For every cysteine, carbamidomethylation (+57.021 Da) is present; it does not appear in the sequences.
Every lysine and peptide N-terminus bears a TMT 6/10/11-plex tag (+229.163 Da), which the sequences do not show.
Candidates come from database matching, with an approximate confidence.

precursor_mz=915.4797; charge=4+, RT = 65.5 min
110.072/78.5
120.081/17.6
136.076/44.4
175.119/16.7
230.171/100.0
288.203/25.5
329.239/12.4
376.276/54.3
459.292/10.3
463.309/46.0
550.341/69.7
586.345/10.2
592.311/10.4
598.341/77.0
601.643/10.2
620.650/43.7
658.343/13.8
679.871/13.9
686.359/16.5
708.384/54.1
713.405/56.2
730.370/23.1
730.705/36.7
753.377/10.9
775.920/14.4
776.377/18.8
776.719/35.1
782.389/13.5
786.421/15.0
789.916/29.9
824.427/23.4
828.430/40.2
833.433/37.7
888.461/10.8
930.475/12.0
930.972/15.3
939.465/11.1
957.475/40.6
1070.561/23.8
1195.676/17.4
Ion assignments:
immonium H: 110.072
immonium Y: 136.076
whole tag: 230.171
y1+: 376.276
b5++: 459.292
y2+: 463.309
y3+: 550.341
b7++: 598.341
b12+++: 601.643
b13+++: 620.650
b14+++: 658.343
b8++: 679.871
b9++: 708.384
y4+: 713.405
b16+++: 730.370
b16+++ iso1: 730.705
b10++: 789.916
b11-H2O++: 824.427
y5+: 828.430
b11++: 833.433
b13++: 930.475
b13++ iso1: 930.972
y6-H2O+: 939.465
y6+: 957.475
y7+: 1070.561
b7+: 1195.676
Peptide matches:
- KTASAYDYGYSHGLTDSSLLLEDYSSK (very strong)
Molecular formula: C155[13C]12H255N34[15N]3O54; Calculated monoisotopic mass: 3657.8659 Da; Backbone bonds with an ion: 17 of 26; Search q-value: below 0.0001; Residues the ladder does not order: K1-A5, Y6-D7, T15-D16, S17-L20

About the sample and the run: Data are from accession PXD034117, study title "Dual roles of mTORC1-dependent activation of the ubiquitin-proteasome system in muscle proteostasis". Sample origin: Mus musculus. Digestion enzyme: trypsin. For these measurements the instrument was Q Exactive HF.